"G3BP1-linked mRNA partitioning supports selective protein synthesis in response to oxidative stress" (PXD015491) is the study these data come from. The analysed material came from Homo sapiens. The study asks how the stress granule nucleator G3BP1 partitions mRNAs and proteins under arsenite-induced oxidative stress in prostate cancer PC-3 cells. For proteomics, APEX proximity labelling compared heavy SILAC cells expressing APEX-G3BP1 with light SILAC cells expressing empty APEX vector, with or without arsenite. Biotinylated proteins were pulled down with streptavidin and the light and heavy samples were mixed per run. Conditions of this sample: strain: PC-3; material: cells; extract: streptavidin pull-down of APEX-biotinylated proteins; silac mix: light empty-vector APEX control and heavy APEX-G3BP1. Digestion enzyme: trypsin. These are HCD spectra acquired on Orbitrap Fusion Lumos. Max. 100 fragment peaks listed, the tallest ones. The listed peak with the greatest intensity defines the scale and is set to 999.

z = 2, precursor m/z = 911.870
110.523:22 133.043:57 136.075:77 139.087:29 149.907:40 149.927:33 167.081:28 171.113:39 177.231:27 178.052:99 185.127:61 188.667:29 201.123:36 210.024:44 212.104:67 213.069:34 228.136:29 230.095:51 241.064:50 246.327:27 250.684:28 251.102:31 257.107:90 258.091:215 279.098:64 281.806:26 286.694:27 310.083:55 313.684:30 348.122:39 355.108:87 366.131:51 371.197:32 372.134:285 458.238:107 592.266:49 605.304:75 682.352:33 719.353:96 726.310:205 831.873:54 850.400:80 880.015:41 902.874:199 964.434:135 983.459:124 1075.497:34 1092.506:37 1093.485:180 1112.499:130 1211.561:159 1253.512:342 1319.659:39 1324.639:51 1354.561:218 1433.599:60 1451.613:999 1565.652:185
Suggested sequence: C[Carbamidomethyl]PNPTC[Carbamidomethyl]ENMNFSWR[Label:13C(6)15N(4)]
Reliability: high
Alternative assignments: nothing close
Modifications: carbamidomethylation on C1, carbamidomethylation on C6 and a heavy SILAC label on R14
Elemental formula: C69[13C]6H109N19[15N]4O24S3
Calculated mass: 1821.7261 Da
Cleavages seen: 11 of 13
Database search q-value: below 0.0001
Protein: RNA-binding protein FUS (FUS, P35637)
Residues: 428-441
Species: Homo sapiens
Precursor neutral mass: 1821.725 Da
Assignments: 185.13 -> y1 | 458.24 -> y3 | 605.30 -> y4 | 719.35 -> y5 | 850.40 -> y6 | 964.43 -> y7 | 1093.49 -> y8 | 1253.51 -> y9 | 1354.56 -> y10 | 1451.61 -> y11 | 726.31 -> y11++ | 1565.65 -> y12 | 258.09 -> b2 | 372.13 -> b3 | 1433.60 -> y11-H2O | 355.11 -> b3-NH3 | 133.04 -> a1 | 230.10 -> a2 | 902.87 -> p-H2O++ | 212.10 -> PN internal